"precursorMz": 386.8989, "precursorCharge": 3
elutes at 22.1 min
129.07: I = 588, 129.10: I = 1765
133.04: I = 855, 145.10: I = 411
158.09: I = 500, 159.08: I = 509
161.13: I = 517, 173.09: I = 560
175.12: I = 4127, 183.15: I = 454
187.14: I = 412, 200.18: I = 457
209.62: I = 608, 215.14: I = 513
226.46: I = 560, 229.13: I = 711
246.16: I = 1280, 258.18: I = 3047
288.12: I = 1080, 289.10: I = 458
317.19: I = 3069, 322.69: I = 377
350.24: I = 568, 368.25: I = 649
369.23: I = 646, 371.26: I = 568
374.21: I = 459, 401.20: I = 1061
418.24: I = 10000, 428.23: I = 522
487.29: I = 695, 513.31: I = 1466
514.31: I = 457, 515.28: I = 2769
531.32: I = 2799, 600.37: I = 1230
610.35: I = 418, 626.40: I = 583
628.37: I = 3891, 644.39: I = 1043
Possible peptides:
* KVSAELLTAAR, 65%
* KVSAELITAAR, 30%
Precursor neutral mass: 1157.675 Da
Explained peaks for the first candidate:
129.07: I = 588 [none], 129.10: I = 1765 [none]
133.04: I = 855 [none], 145.10: I = 411 [internal TA-CO]
158.09: I = 500 [y1-NH3], 159.08: I = 509 [internal SA]
161.13: I = 517 [none], 173.09: I = 560 [internal TA]
175.12: I = 4127 [y1], 183.15: I = 454 [none]
187.14: I = 412 [internal LT-CO], 200.18: I = 457 [a2]
209.62: I = 608 [y4++], 215.14: I = 513 [internal LT]
226.46: I = 560 [none], 229.13: I = 711 [y2-NH3]
246.16: I = 1280 [y2], 258.18: I = 3047 [none]
288.12: I = 1080 [internal SAE], 289.10: I = 458 [none]
317.19: I = 3069 [y3], 322.69: I = 377 [none]
350.24: I = 568 [none], 368.25: I = 649 [none]
369.23: I = 646 [none], 371.26: I = 568 [none]
374.21: I = 459 [none], 401.20: I = 1061 [internal SAEL]
418.24: I = 10000 [y4], 428.23: I = 522 [none]
487.29: I = 695 [a5], 513.31: I = 1466 [y5-H2O]
514.31: I = 457 [none], 515.28: I = 2769 [b5]
531.32: I = 2799 [y5], 600.37: I = 1230 [a6]
610.35: I = 418 [b6-H2O], 626.40: I = 583 [y6-H2O]
628.37: I = 3891 [b6], 644.39: I = 1043 [none]

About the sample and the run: Recorded for this sample: organism: Mycobacterium smegmatis; material: cell lysate immunoprecipitate; treatment: anti-FLAG pull-down; time: 12 h growth. Digest: trypsin. Mass spectrometer orbitrap, fragmentation HCD.